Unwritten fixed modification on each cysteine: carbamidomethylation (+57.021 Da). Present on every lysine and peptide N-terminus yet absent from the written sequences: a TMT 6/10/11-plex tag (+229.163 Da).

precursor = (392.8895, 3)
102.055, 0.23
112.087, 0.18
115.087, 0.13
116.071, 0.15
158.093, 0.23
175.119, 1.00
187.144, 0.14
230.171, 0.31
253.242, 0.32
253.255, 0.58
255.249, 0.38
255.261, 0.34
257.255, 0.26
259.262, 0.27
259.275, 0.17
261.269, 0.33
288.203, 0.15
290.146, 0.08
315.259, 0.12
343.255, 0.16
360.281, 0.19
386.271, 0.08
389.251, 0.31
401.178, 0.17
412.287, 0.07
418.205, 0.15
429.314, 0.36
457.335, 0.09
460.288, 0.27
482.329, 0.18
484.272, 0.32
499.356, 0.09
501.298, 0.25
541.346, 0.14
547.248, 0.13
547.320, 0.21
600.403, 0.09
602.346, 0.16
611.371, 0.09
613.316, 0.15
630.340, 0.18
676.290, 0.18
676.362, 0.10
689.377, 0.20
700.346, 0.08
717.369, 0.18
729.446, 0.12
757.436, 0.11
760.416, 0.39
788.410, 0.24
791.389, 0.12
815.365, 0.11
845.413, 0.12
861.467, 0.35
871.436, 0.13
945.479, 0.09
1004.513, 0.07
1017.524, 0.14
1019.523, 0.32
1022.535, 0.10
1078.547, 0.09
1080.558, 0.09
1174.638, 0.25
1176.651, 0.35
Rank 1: RDESATIR
Probability correct: 0.99
Chemical formula: C45[13C]4H86N15[15N]O17
Monoisotopic mass: 1175.6461 Da
Precursor mass error: +0.5 ppm
Bonds covered: 7 of 7
From protein: Eukaryotic translation initiation factor 3 subunit G (MGAL_10B086930, A0A8B6FYC3)
Position in protein: 364-371
Species: Mytilus galloprovincialis
Observed mass: 1175.647 Da
Peak identities:
102.055: immonium E
112.087: immonium R-NH3
158.093: y1-NH3
175.119: y1
230.171: intact tag
288.203: y2
386.271: b1
389.251: y3
460.288: y4
484.272: b2-NH3
501.298: b2
547.320: y5
602.346: a3
613.316: b3-NH3
630.340: b3
676.362: y6
689.377: a4
700.346: b4-NH3
717.369: b4
760.416: a5
788.410: b5
791.389: y7
1176.651: precursor

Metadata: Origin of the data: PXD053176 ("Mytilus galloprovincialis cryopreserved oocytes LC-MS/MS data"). The sample was sourced from Mytilus galloprovincialis. Enzymatic digestion was performed using trypsin. Measured on LTQ Orbitrap Elite.